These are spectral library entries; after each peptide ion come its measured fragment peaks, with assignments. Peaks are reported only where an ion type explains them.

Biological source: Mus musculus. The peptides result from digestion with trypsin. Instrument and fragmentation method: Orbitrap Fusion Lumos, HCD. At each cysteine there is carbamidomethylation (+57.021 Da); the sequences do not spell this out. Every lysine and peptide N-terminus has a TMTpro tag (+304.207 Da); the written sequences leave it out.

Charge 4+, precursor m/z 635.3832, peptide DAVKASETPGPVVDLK
<pre>
pk 102.05 44 imm(E)
pk 155.08 110 internal PG
pk 169.13 205 internal PV-28
pk 197.13 149 internal PV
pk 305.21 161 intact tag
pk 351.20 123 internal PGPV
pk 411.22 49 internal PVVD
pk 420.24 70 b1
pk 451.32 1000 y1
pk 487.82 49 y6(2+)
pk 491.28 66 b2
pk 511.83 254 b4(2+)
pk 547.35 244 b5(2+)
pk 562.35 48 a3
pk 564.40 409 y2
pk 565.30 129 internal PGPVVD
pk 581.86 65 b6-18(2+)
pk 590.35 80 b3
pk 590.87 119 b6(2+)
pk 646.38 39 b7-18(2+)
pk 646.88 42 b7-17(2+)
pk 655.38 511 b7(2+)
pk 679.43 641 y3
pk 696.90 254 b8-18(2+)
pk 705.91 896 b8(2+)
pk 773.94 50 b10-18(2+)
pk 778.50 301 y4
pk 782.95 589 b10(2+)
pk 881.01 91 b12(2+)
</pre>
Confidence in the match: secure, 99%

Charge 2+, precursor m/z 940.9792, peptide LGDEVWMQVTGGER
<pre>
pk 101.07 45 imm(Q)
pk 159.09 199 imm(W)
pk 175.12 457 y1
pk 305.21 285 intact tag
pk 390.30 293 a1
pk 418.20 162 y4
pk 418.30 374 b1
pk 519.25 114 y5
pk 590.35 467 b3
pk 618.32 215 y6
pk 719.39 399 b4
pk 746.38 98 y7
pk 790.46 117 a5
pk 818.46 521 b5
pk 877.42 224 y8
pk 931.97 178 parent-18(2+)
pk 1004.54 319 b6
pk 1063.51 351 y9
pk 1135.58 126 b7
pk 1162.57 288 y10
pk 1263.63 174 b8
pk 1291.61 1000 y11
pk 1406.65 139 y12
pk 1463.66 554 y13
</pre>
Confidence in the match: secure, 99%

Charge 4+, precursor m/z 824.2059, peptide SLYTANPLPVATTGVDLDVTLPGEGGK
<pre>
pk 136.08 81 imm(Y)
pk 155.08 54 internal PG
pk 268.17 118 internal PVA
pk 284.12 50 internal PGE
pk 287.14 107 internal TAN
pk 305.21 159 intact tag
pk 392.25 86 b1
pk 424.74 387 y6(2+)
pk 451.32 356 y1
pk 481.29 59 y7(2+)
pk 505.33 110 b2
pk 565.36 197 y3
pk 668.39 285 b3
pk 676.39 80 y4-18
pk 694.40 69 y4
pk 751.43 280 y5
pk 769.44 218 b4
pk 840.48 258 b5
pk 848.48 1000 y6
pk 954.52 945 b6
pk 961.56 64 y7
pk 1164.66 203 b8
</pre>
Confidence in the match: secure, 99%